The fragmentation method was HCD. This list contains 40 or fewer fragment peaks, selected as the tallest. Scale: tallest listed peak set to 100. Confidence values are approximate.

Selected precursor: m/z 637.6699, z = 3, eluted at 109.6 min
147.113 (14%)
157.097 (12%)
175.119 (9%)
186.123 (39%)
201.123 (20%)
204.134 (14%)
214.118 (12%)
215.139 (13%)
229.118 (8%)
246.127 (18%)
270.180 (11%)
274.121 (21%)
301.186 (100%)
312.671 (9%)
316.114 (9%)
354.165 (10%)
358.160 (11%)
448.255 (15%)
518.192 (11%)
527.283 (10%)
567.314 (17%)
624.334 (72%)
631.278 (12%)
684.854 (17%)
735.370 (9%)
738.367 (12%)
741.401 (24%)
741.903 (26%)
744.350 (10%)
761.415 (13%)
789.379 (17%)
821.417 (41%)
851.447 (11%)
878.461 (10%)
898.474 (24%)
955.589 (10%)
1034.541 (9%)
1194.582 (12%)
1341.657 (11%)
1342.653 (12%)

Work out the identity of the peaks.
147.113 → y1 +K
204.134 → y2 +G
301.186 → y3 +P
448.255 → y4 +F
761.415 → y7 +EIA
898.474 → y8 +H
684.854 → y12²⁺
741.401 → y13²⁺ +L
821.417 → y14²⁺ +C(cam)
157.097 → b2 +GV
270.180 → b3 +I
186.123 → y2-H2O
358.160 → internal LED
518.192 → internal C(cam)LED
741.903 → y13²⁺ isotope

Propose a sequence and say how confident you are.
GVIC(cam)LEDLIHEIAFPGK
Confidence: fairly confident, 90%